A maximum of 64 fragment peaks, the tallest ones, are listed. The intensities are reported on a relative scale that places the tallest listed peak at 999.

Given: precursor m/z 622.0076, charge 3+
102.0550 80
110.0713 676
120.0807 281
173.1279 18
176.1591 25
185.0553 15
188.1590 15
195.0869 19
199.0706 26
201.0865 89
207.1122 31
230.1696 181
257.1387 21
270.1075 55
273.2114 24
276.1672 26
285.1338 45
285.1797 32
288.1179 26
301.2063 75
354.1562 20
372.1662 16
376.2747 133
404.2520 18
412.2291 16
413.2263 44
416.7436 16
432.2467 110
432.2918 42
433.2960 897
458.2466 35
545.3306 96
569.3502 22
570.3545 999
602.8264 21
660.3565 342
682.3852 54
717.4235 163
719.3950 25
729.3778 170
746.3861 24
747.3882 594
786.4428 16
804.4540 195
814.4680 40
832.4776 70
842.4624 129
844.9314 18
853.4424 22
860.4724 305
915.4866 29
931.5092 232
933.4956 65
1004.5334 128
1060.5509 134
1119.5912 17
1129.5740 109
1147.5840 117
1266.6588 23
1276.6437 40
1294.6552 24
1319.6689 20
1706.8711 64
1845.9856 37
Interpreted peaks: y1+ +K[+229.1629] at 376.2747, y2+ +G at 433.2960, y3+ +H at 570.3545, y4+ +F at 717.4235, y5+ +S at 804.4540, y6+ +E at 933.4956, y7+ +A at 1004.5334, y9++ +SI at 602.8264, y10+ +D at 1319.6689, b1+ +[+229.1629]-A at 301.2063, b2+ +M at 432.2467, b3+ +I at 545.3306, b4+ +D at 660.3565, b5+ +S at 747.3882, b6+ +I at 860.4724, b7+ +A at 931.5092, b8+ +E at 1060.5509, b9+ +S at 1147.5840, b10+ +F at 1294.6552, y5-H2O+ at 786.4428, y6-H2O+ at 915.4866, y6-H2O++ at 458.2466, b5-H2O+ at 729.3778, b6-H2O+ at 842.4624, b9-H2O+ at 1129.5740, b10-H2O+ at 1276.6437, a1+ at 273.2114, a2+ at 404.2520, a5+ at 719.3950, a6+ at 832.4776, a9+ at 1119.5912, a10+ at 1266.6588, internal-HG at 195.0869, internal-AE at 201.0865, internal-FH-CO at 257.1387, internal-AES-H2O at 270.1075, internal-FH at 285.1338, internal-AES at 288.1179, internal-SFH-H2O at 354.1562, internal-SFH at 372.1662, E immonium at 102.0550, H immonium at 110.0713, F immonium at 120.0807, intact tag at 230.1696
Interpretation: [+229.1629]-AMIDSIAESFHGK[+229.1629] (confidence 99%)
Chemical formula: C77[13C]8H136N18[15N]2O24S | Monoisotopic mass: 1862.9966 Da | Cleavages seen: 12 of 12 | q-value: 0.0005 | Species: Nematostella vectensis | Order taken from the database: none

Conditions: Sample species: Nematostella vectensis. The sample: material: decellularized mesoglea (extracellular matrix). The proteins had been digested by trypsin. Measured on Q Exactive.